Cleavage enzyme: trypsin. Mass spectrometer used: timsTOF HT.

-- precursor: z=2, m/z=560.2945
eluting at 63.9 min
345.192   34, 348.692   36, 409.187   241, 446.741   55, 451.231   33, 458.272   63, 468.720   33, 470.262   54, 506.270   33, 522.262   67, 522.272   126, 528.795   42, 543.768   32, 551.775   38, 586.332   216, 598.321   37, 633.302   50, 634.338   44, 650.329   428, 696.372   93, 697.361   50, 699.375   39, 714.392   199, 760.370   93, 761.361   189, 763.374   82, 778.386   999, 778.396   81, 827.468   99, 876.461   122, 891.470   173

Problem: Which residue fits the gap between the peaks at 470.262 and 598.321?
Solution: The difference is 128.059, which corresponds to glutamine (Q), residue mass 128.059.

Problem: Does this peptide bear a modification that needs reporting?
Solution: Yes (oxidation on M8).

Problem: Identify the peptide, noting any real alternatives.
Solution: DLIQQLSM(ox)R 0.99

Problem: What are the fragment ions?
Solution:
409.187	y(3)
458.272	y(4)-CH4SO
470.262	b(4)
522.272	y(4)
551.775	p-NH3++
586.332	y(5)-CH4SO
598.321	b(5)
633.302	y(5)-NH3
650.329	y(5)
714.392	y(6)-CH4SO
760.370	y(6)-H2O
761.361	y(6)-NH3
778.386	y(6)
827.468	y(7)-CH4SO
891.470	y(7)

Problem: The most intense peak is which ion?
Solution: Peak m/z 778.386 -> y(6): the last 6 residues (QQLSMR), charge 1+.